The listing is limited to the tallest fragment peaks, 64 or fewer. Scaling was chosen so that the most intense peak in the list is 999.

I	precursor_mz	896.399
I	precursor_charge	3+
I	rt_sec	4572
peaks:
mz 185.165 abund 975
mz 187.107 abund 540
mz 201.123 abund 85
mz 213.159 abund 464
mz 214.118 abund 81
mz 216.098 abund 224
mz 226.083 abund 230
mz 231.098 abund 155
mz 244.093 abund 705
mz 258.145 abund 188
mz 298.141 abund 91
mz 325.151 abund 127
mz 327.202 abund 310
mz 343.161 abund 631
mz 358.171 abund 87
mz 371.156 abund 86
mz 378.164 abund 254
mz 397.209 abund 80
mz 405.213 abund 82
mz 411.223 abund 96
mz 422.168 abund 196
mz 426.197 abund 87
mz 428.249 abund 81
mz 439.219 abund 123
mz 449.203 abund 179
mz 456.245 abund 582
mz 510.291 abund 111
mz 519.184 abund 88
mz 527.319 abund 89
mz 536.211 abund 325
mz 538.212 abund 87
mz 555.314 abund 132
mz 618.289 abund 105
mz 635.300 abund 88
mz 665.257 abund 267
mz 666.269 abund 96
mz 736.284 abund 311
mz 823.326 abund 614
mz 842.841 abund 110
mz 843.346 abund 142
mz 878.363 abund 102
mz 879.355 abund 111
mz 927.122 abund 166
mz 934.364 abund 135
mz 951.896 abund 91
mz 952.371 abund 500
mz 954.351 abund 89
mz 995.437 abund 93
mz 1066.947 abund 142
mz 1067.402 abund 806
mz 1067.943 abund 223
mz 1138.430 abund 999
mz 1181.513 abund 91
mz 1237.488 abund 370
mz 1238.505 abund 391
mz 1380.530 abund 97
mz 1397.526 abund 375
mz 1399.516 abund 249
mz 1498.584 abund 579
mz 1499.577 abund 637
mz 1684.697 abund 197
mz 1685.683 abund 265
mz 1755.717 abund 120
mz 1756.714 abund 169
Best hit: LVNEVTEFAK[+58.0055]TC[+57.0215]VADESAENC[+57.0215]DK
Match confidence: 0.75
Alternatives: none of these (0.25)
Measured neutral mass: 2686.175 Da
Assignments:
422.17	y3 +C[+57.0215]DK
536.21	y4 +N
665.26	y5 +E
736.28	y6 +A
823.33	y7 +S
952.37	y8 +E
1067.40	y9 +D
1138.43	y10 +A
1237.49	y11 +V
1397.53	y12 +C[+57.0215]
1498.58	y13 +T
1684.70	y14 +K[+58.0055]
842.84	y14²⁺
1755.72	y15 +A
878.36	y15²⁺
951.90	y16²⁺ +F
1066.95	y18²⁺ +TE
213.16	b2 +LV
327.20	b3 +N
456.25	b4 +E
555.31	b5 +V
519.18	y4-NH3
934.36	y8-H2O
439.22	b4-NH3
185.17	a2
428.25	a4
527.32	a5
201.12	int VT
214.12	int VN
216.10	int NE-CO
226.08	int NE-H2O
231.10	int TE
244.09	int NE
258.15	int AK[+58.0055]
325.15	int VNE-H2O
343.16	int VNE
378.16	int TEF
405.21	int FAK[+58.0055]
449.20	int TEFA
843.35	y14²⁺ iso1
1499.58	y13 iso1
1756.71	y15 iso1

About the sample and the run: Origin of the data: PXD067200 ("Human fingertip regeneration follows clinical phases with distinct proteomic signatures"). Sample from Homo sapiens. Conditions of this sample: material: wound fluid; clinical group: fingertip amputation wound; treatment: silicone finger cap. Enzyme: trypsin. Acquisition instrument: Q Exactive HF.